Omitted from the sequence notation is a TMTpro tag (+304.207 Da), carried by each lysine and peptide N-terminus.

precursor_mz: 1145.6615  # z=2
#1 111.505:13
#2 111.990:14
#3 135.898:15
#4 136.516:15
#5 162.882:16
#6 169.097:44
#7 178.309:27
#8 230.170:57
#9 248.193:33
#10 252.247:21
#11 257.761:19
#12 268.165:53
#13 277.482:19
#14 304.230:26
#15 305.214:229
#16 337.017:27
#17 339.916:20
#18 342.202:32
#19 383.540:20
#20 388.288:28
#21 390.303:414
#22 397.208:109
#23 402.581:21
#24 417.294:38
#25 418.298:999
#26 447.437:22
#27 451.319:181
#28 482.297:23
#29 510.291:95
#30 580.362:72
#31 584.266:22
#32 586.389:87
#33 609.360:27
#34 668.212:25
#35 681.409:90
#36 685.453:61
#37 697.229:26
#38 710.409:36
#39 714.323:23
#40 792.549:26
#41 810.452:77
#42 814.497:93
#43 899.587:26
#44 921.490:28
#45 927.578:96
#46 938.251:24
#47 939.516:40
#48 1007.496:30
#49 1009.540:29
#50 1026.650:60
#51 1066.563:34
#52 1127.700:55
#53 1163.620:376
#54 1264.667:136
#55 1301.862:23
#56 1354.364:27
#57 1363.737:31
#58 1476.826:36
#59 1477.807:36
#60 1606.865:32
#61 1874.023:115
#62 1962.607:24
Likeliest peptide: IPAVELVTPGAQETEK
How sure: 99%
Modified residues: only the fixed ones
Monoisotopic mass: 2289.3077 Da
Error: +0.3 ppm
Cleavages seen: 13 of 15
From protein: Periaxin (Prx, O55103)
Protein positions: 1042-1057
Fragment assignments:
169.097 → int(PA)
268.165 → int(PAV)
305.214 → cleaved tag
342.202 → int(VEL)
390.303 → a1
397.208 → int(PAVE)
418.298 → b1
451.319 → y1
510.291 → int(PAVEL)
580.362 → y2
584.266 → int(PGAQET)
586.389 → b3
609.360 → int(PAVELV)
681.409 → y3
685.453 → b4
810.452 → y4
814.497 → b5
899.587 → a6
921.490 → y5-17
927.578 → b6
1009.540 → y6
1026.650 → b7
1066.563 → y7
1127.700 → b8
1163.620 → y8
1264.667 → y9
1363.737 → y10
1476.826 → y11

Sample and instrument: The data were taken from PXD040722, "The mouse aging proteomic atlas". The analysed material came from Mus musculus. Recorded for this sample: strain: C57BL/6J; genotype: wild type; mixed in run: ages 6, 15, 24 and 30 months. The peptides result from digestion with trypsin. Acquisition instrument: Orbitrap Fusion Lumos.